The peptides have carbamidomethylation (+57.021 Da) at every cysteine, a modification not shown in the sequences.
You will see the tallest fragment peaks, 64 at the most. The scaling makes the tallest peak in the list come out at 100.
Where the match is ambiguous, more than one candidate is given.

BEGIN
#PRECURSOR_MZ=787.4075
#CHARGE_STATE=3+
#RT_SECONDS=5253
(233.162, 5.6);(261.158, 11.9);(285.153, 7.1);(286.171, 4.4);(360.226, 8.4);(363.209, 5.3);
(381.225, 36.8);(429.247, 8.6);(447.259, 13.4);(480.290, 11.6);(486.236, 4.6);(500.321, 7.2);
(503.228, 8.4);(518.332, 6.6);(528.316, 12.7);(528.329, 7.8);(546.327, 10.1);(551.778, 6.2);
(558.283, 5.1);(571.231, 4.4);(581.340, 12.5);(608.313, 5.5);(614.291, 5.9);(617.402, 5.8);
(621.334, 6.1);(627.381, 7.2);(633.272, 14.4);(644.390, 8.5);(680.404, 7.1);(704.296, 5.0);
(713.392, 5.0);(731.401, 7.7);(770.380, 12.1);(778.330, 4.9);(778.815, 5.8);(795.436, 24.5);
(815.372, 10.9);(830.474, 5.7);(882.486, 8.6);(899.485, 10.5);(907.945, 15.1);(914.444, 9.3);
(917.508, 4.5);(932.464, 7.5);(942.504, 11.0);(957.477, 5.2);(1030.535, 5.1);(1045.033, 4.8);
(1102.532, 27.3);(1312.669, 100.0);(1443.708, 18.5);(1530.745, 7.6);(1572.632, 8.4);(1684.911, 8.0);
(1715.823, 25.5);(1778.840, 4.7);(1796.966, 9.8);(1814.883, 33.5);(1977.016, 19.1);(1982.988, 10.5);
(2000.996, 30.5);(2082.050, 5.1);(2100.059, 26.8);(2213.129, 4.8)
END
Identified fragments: 233.162 (a2); 261.158 (b2); 285.153 (internal VGQ); 360.226 (b3); 381.225 (y3); 429.247 (b4-H2O); 447.259 (b4); 480.290 (y4); 518.332 (a5); 528.316 (b5-H2O); 546.327 (b5); 551.778 (y9²⁺); 581.340 (y5); 608.313 (y10²⁺); 627.381 (b6-H2O); 633.272 (internal PLCFD); 680.404 (y6); 795.436 (y7); 830.474 (b8); 899.485 (b9-H2O); 907.945 (y16²⁺); 917.508 (b9); 942.504 (y8); 957.477 (y17²⁺); 1030.535 (b10-H2O); 1102.532 (y9); 1312.669 (y11); 1443.708 (y12); 1530.745 (y13); 1715.823 (y15); 1814.883 (y16); 1982.988 (y18-H2O); 2000.996 (y18); 2082.050 (y19-H2O); 2100.059 (y19); 2213.129 (y20)
Proposed peptide: FLVSVVGQSMPLCFDVTVPHK - 99%
Modified residues: only the fixed ones; Explained intensity: 73%; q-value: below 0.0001; Measured neutral mass: 2359.201 Da

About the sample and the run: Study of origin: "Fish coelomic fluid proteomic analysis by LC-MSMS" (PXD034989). The digestion used trypsin. Analysis was carried out on timsTOF Pro.